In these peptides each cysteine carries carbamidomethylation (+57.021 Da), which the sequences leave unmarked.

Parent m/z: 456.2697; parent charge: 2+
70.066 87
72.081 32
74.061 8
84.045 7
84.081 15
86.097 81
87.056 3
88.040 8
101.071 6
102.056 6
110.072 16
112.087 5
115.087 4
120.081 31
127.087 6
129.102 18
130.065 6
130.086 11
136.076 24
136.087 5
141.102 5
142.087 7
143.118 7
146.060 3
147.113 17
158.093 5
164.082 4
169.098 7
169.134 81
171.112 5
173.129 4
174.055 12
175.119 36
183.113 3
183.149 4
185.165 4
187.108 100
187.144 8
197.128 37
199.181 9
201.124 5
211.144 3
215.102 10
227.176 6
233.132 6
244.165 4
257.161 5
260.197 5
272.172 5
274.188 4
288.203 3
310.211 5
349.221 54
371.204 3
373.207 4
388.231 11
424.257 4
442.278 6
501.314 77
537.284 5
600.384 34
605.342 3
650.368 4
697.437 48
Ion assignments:
mz,ion
175.119,y1 +R
274.188,y2 +V
388.231,y3 +N
501.314,y4 +L
600.384,y5 +V
697.437,y6 +P
349.221,y6++
215.102,b2 +DV
158.093,y1-NH3
257.161,y2-NH3
371.204,y3-NH3
88.040,a1
187.108,a2
169.134,int VP-CO
197.128,int VP
310.211,int PVL
424.257,int PVLN
70.066,Imm-P
72.081,Imm-V
86.097,Imm-L/I
87.056,Imm-N
112.087,Imm-R-NH3
Rank 1: DVPVLNVR, probability 99%
Calculated monoisotopic mass: 910.5236 Da; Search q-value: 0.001

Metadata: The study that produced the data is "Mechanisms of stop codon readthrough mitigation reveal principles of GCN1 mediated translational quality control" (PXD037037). Species in the dataset: Caenorhabditis elegans and Homo sapiens. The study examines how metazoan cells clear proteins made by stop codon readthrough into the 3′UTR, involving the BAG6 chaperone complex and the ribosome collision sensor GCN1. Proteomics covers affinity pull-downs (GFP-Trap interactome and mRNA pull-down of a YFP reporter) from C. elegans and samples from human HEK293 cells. Protein cleavage by trypsin. Which instrument and fragmentation? Q Exactive HF and HCD.